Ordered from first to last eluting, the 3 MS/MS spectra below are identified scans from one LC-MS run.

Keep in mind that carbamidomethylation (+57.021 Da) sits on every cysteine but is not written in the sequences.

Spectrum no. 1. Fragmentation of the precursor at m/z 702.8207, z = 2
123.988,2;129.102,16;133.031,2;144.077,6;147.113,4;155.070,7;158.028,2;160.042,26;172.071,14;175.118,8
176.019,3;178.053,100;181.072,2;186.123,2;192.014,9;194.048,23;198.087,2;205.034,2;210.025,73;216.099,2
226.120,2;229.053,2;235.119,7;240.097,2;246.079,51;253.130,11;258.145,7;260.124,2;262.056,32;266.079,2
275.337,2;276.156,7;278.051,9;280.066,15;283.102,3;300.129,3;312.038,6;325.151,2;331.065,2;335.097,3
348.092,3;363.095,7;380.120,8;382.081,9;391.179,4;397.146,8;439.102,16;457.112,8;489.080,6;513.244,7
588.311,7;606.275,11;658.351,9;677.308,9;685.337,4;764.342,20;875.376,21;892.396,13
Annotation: 147.113 = y1 +K; 276.156 = y2 +E; 391.179 = y3 +D; 606.275 = y5 +SQ; 677.308 = y6 +A; 764.342 = y7 +S; 892.396 = y8 +Q; 172.071 = b1 +[+43.0058]-Q; 300.129 = b2 +Q; 513.244 = b4 +NV; 129.102 = y1-H2O; 258.145 = y2-H2O; 875.376 = y8-NH3; 283.102 = b2-NH3; 397.146 = b3-NH3; 144.077 = a1
Assignment: [+43.0058]-QQNVQSASQDEK (confidence 90%)
Explained intensity: 24% | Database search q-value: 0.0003 | Measured neutral mass: 1403.627 Da | Order not shown by the fragments: N3-V4, S8-Q9

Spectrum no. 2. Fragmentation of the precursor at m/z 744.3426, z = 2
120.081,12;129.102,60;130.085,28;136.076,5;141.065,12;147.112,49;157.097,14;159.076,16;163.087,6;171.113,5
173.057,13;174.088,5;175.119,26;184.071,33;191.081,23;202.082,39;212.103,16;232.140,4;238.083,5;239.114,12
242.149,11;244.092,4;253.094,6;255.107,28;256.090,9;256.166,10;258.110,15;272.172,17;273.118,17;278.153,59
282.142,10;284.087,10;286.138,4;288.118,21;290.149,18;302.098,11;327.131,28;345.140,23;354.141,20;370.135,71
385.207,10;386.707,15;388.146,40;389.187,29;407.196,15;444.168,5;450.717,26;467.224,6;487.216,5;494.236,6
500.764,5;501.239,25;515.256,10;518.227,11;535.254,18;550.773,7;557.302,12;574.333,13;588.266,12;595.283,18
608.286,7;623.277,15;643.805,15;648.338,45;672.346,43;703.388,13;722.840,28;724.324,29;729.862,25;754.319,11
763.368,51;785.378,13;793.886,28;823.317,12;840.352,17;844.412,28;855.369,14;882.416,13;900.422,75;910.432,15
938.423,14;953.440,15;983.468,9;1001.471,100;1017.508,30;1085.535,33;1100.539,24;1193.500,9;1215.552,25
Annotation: 147.112 = y1 +K; 278.153 = y2 +M; 407.196 = y3 +E; 535.254 = y4 +Q; 648.338 = y5 +L; 763.368 = y6 +D; 900.422 = y7 +H; 450.717 = y7++; 1001.471 = y8 +T; 501.239 = y8++; 1100.539 = y9 +V; 550.773 = y9++; 608.286 = y10++ +D; 643.805 = y11++ +A; 202.082 = b2 +[+43.0058]-GT; 273.118 = b3 +A; 388.146 = b4 +D; 487.216 = b5 +V; 588.266 = b6 +T; 840.352 = b8 +HD; 953.440 = b9 +L; 129.102 = y1-H2O; 130.085 = y1-NH3; 389.187 = y3-H2O; 518.227 = y4-NH3; 882.416 = y7-H2O; 983.468 = y8-H2O; 184.071 = b2-H2O; 255.107 = b3-H2O; 370.135 = b4-H2O; 1193.500 = b11-NH3; 174.088 = a2; 239.114 = internal TH; 242.149 = internal LQ; 253.094 = internal HD; 258.110 = internal QE; 286.138 = internal ADV; 288.118 = internal TAD; 354.141 = internal THD; 467.224 = internal THDL; 494.236 = internal HDLQ
Assignment: [+43.0058]-GTADVTHDLQEMK (confidence 85%) or something unlisted (confidence 15%)
Explained intensity: 58% | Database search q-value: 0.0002 | Measured neutral mass: 1486.671 Da | Order not shown by the fragments: G1-T2

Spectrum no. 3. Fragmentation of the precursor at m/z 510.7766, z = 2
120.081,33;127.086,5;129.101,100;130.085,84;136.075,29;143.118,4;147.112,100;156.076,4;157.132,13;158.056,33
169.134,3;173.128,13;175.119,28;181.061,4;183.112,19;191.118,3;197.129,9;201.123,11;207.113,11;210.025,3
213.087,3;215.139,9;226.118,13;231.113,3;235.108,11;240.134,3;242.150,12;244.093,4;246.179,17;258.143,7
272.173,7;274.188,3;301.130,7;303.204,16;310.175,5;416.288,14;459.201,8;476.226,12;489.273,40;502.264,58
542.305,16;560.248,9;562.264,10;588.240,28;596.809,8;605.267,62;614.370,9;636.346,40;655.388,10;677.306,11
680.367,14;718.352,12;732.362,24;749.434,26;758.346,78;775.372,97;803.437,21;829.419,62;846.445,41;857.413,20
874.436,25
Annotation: 147.112 = y1 +K; 246.179 = y2 +V; 303.204 = y3 +G; 416.288 = y4 +L; 476.226 = b3 +[+43.0058]-RFE; 605.267 = b4 +E; 718.352 = b5 +L; 775.372 = b6 +G; 874.436 = b7 +V; 129.101 = y1-H2O; 130.085 = y1-NH3; 803.437 = y7-H2O; 459.201 = b3-NH3; 588.240 = b4-NH3; 758.346 = b6-NH3; 857.413 = b7-NH3; 846.445 = a7; 502.264 = prec-NH3++; 120.081 = immonium F
Assignment: [+43.0058]-RFEELGVK (confidence 85%) or something unlisted (confidence 15%)
Explained intensity: 60% | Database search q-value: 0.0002 | Measured neutral mass: 1019.539 Da | Order not shown by the fragments: R1-E3

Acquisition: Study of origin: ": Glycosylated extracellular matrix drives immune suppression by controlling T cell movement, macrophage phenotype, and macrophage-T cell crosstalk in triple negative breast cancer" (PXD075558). The material is from Homo sapiens. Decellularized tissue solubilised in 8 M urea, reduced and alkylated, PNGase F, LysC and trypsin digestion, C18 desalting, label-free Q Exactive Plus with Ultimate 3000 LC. Protein digestion was performed with trypsin.